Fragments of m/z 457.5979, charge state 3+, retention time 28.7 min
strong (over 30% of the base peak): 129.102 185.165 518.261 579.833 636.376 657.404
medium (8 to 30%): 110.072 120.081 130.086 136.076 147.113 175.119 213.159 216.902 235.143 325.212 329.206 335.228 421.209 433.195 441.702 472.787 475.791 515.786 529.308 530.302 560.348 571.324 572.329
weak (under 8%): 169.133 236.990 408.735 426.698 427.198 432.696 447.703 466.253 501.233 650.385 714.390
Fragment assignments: {"129.102": "y1-H2O", "130.086": "y1-NH3", "136.076": "imm(Y)", "147.113": "y1", "329.206": "y6++", "421.209": "b3", "475.791": "y9++", "501.233": "b4-NH3", "518.261": "b4", "560.348": "y5", "657.404": "y6", "714.390": "b6"}
Interpretation: KYEPPVPTRVGK (90%)
Mass error: +0.1 ppm; Matched intensity: 39%; Cleavages seen: 5 of 11; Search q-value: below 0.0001; Protein's organism: Mus musculus; Measured neutral mass: 1369.772 Da; Residues the ladder does not order: K1-E3, P5-V6, T8-G11

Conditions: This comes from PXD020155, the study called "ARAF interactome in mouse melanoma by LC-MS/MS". Source species: Mus musculus. Sample details: strain: NRAS-mutated mouse melanoma cells; material: cultured melanoma cells; medium: HAM F-12 with 10% fetal bovine serum; extract: anti-ARAF immunoprecipitation, on-bead tryptic digest. Cleaved with trypsin. MS/MS on Q Exactive HF-X, fragmentation by HCD.